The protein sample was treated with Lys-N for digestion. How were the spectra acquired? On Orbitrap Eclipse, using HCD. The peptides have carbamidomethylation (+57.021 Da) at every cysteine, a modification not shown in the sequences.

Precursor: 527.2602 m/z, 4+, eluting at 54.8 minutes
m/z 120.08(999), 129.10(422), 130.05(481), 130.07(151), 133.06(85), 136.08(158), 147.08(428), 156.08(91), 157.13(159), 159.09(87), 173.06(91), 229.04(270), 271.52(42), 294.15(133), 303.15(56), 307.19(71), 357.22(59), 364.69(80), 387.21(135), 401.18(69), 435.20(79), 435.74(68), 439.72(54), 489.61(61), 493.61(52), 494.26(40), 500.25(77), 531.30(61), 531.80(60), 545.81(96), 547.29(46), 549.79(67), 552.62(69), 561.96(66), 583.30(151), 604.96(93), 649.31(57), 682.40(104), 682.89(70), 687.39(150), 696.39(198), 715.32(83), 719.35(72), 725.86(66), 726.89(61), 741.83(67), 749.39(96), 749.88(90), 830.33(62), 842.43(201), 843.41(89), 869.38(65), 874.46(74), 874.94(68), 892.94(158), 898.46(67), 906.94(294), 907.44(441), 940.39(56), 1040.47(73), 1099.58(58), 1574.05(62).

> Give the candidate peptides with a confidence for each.
KTRQVCPLDNREWEFQ (99%)

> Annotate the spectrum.
120.08: imm F; 130.05: y1-NH3; 147.08: y1; 159.09: imm W; 294.15: y2; 307.19: b5 2+; 387.21: b6 2+; 435.74: b7 2+; 549.79: b9 2+; 561.96: b13 3+; 604.96: b14 3+; 749.39: b12 2+; 842.43: b13 2+; 906.94: b14 2+; 907.44: b14 2+ 13C

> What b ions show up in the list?
b5, b6, b7, b9, b12, b13 and b14.

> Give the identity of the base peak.
m/z 120.08 is imm F: the immonium ion of phenylalanine.

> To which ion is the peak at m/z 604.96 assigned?
The m/z 604.96 peak is b14 3+, meaning the first 14 residues (KTRQVCPLDNREWE), charge 3+.